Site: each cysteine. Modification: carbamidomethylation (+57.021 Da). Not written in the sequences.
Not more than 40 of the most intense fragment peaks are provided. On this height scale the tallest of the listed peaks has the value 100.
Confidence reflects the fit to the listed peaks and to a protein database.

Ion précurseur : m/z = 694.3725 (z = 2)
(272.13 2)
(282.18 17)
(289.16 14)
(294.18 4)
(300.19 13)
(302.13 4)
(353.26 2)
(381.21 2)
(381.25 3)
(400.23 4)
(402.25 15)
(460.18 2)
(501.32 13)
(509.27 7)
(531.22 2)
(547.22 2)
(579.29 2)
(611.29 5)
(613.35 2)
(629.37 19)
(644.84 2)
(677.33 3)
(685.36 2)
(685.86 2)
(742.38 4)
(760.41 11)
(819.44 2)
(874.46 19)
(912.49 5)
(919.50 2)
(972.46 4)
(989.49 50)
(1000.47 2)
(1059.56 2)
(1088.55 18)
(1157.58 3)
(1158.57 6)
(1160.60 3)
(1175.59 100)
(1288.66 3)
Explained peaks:
272.13 → y2-17
282.18 → b3-18
289.16 → y2
300.19 → b3
302.13 → int. SVD
381.25 → b4-18
402.25 → y3
460.18 → int. VDNM
501.32 → y4
579.29 → y10-18^2+
629.37 → y5
644.84 → y11^2+
685.36 → prec-18^2+
685.86 → prec-17^2+
760.41 → y6
874.46 → y7
972.46 → y8-17
989.49 → y8
1088.55 → y9
1157.58 → y10-18
1158.57 → y10-17
1175.59 → y10
1288.66 → y11
Putative peptide: VISVDNMQVINR
Confidence: 0.99
PTMs: none; Formula: C58H102N18O19S; Theoretical neutral mass: 1386.7289 Da; Mass error: +1.1 ppm; Intensity explained: 86%; Source protein: Teichoic acid biosynthesis protein (MXAN_1404, Q1DCG2); Organism: Myxococcus xanthus; Observed mass: 1386.730 Da; Residues whose order the peaks leave open: N11-R12

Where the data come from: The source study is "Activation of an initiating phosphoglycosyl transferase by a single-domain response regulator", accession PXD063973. Sample: Myxococcus xanthus DK 1622. Sample details: strain: DK1622 background; material: cells. The peptides result from digestion with trypsin. The fragmentation method was HCD, and the measurements were made on Orbitrap Exploris 480.